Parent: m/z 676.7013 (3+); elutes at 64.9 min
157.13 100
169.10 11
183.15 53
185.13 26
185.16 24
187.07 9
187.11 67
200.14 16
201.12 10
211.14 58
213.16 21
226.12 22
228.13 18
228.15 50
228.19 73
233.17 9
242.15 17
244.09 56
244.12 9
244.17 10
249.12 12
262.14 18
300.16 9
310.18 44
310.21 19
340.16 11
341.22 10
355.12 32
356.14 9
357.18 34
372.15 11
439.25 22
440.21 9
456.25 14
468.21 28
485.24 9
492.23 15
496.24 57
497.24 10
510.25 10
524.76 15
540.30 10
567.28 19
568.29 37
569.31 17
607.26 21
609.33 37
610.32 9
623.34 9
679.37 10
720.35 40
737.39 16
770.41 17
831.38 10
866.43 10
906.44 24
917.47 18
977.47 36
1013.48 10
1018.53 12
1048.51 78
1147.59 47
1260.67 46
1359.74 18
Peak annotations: 262.14 -> y2, 492.23 -> y4, 607.26 -> y5, 720.35 -> y6, 906.44 -> y7, 977.47 -> y8, 1048.51 -> y9, 524.76 -> y9 2+, 1147.59 -> y10, 1260.67 -> y11, 1359.74 -> y12, 185.13 -> b2, 157.13 -> a2, 242.15 -> int VAA, 341.22 -> int QLV, 357.18 -> int LQD, 372.15 -> int QDQ, 456.25 -> int DQLV, 485.24 -> int LQDQ
Top candidate: ALQDQLVLVAAK[Carboxymethyl]LDTEDK
Match confidence: 75%

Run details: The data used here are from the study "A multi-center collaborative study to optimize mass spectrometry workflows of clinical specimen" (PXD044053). The sample was obtained from Homo sapiens. The protease here was trypsin. Fragmentation was carried out by HCD.